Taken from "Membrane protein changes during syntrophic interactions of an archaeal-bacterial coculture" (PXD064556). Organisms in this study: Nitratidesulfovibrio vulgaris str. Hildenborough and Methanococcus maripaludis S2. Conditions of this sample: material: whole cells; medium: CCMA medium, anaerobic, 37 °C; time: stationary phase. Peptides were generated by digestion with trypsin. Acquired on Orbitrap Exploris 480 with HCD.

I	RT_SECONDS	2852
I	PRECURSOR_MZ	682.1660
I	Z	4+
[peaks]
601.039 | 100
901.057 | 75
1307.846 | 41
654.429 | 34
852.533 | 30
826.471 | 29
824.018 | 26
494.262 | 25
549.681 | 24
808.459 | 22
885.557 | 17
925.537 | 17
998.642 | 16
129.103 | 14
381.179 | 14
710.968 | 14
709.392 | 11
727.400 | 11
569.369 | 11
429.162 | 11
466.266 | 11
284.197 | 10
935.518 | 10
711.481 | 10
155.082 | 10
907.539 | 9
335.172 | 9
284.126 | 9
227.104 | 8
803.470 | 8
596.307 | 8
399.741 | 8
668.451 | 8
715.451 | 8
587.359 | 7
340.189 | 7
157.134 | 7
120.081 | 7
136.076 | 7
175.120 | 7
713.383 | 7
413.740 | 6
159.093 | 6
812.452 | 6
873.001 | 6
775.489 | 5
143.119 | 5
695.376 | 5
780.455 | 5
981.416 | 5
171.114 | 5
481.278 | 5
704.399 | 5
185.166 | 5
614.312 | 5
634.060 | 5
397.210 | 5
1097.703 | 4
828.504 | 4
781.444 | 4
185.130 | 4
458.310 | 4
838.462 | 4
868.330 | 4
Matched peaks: 601.039 [y17+++] | 901.057 [y17++] | 1307.846 [y12] | 654.429 [y12++] | 852.533 [y16++] | 826.471 [b7] | 824.018 [y15++] | 494.262 [internal PGPEL] | 549.681 [y15+++] | 808.459 [b7-H2O] | 885.557 [y8] | 925.537 [b8] | 998.642 [y9] | 381.179 [internal PGPE] | 710.968 [y13++] | 709.392 [b6-H2O] | 727.400 [b6] | 284.197 [internal LGL] | 155.082 [internal PG] | 907.539 [b8-H2O] | 284.126 [internal GPE] | 227.104 [internal PE] | 596.307 [b5-H2O] | 715.451 [y6] | 587.359 [y5] | 340.189 [internal PEL] | 157.134 [internal AL-CO] | 175.120 [y1] | 413.740 [b7++] | 775.489 [y14++] | 143.119 [internal LG-CO] | 780.455 [b22+++] | 171.114 [internal LG] | 481.278 [b4-H2O] | 614.312 [b5] | 634.060 [y18+++] | 397.210 [internal GPEL] | 1097.703 [y10] | 185.130 [internal AL] | 458.310 [y4]
Ranking:
1) EQKIDLVVPGPELPLVLGLKEALVR (confidence 0.99)
Precursor error: +7.2 ppm
Explained intensity: 79%
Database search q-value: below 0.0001
From protein: Phosphoribosylamine--glycine ligase (purD, Q72ET0)
Organism: Nitratidesulfovibrio vulgaris
Precursor neutral mass: 2724.635 Da